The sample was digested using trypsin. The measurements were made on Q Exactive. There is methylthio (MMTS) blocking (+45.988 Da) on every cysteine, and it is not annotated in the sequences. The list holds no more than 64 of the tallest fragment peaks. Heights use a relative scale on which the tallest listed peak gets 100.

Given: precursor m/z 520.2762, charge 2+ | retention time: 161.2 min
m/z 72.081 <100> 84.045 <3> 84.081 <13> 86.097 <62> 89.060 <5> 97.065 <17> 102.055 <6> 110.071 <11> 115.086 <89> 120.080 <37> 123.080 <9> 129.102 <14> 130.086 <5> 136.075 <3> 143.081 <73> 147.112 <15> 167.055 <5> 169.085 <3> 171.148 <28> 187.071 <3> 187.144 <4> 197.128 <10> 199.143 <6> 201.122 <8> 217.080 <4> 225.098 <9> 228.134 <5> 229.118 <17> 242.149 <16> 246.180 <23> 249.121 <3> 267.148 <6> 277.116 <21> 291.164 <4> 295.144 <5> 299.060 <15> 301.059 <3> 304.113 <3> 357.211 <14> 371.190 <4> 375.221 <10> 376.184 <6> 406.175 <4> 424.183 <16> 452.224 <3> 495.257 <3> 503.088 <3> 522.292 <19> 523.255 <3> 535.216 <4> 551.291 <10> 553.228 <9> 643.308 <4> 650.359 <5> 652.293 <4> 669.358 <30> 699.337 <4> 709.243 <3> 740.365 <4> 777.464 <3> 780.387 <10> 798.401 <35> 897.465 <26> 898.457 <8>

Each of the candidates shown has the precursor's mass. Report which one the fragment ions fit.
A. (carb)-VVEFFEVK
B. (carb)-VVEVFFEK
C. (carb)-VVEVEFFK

(carb)-VVEFFEVK, labeled A.

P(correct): 85%
Annotated peaks: 72.081: imm(V), 84.045: imm(E-H2O), 84.081: imm(K-NH3), 102.055: imm(E), 115.086: a1, 120.080: imm(F), 129.102: y1-H2O, 130.086: y1-NH3, 143.081: b1, 147.112: y1, 201.122: VE-CO internal, 229.118: VE internal, 242.149: b2, 246.180: y2, 249.121: EF-CO internal, 267.148: FF-CO internal, 277.116: EF internal, 295.144: FF internal, 357.211: y3-H2O, 371.190: b3, 375.221: y3, 376.184: VEF internal, 406.175: EFF-H2O internal, 424.183: EFF internal, 522.292: y4, 523.255: VEFF internal, 553.228: EFFE internal, 669.358: y5, 780.387: y6-H2O, 798.401: y6, 897.465: y7